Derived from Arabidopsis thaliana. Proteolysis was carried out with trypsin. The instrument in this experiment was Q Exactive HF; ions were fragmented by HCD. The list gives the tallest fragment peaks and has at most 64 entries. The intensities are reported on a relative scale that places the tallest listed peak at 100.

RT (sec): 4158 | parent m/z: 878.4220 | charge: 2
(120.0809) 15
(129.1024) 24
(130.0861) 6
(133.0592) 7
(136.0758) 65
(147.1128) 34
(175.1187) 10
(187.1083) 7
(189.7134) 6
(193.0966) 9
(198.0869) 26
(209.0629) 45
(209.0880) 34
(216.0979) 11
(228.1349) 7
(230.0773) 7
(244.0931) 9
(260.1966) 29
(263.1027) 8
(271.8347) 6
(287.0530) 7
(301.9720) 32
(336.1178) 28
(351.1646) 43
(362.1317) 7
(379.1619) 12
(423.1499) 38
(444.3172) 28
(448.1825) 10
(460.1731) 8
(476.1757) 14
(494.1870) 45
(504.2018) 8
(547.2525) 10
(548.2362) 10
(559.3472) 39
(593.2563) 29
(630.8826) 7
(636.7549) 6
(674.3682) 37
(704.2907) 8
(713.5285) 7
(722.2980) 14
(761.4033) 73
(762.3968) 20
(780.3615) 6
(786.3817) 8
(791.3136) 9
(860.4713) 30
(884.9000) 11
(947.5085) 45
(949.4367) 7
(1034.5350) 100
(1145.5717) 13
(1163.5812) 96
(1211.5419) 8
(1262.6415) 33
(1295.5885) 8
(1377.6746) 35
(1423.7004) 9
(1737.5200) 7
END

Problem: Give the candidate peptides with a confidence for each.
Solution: ASGYDVESSVSN(deam)DAILK
ID confidence: almost certain, 99%

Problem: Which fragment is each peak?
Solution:
147.1128  y1
260.1966  y2
444.3172  y4
559.3472  y5
674.3682  y6
761.4033  y7
860.4713  y8
947.5085  y9
1034.5350  y10
1163.5812  y11
1262.6415  y12
1377.6746  y13
216.0979  b3
379.1619  b4
494.1870  b5
593.2563  b6
722.2980  b7
129.1024  y1-H2O
130.0861  y1-NH3
1145.5717  y11-H2O
198.0869  b3-H2O
476.1757  b5-H2O
704.2907  b7-H2O
791.3136  b8-H2O
351.1646  a4
187.1083  internal SV
336.1178  internal GYD
423.1499  internal SGYD
136.0758  imm(Y)

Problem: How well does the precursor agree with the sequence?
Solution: A theoretical m/z of 878.4178 puts the error at +4.8 ppm.

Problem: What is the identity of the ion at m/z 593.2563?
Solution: mz=593.2563; ion=b6; description=the first 6 residues (ASGYDV), charge 1+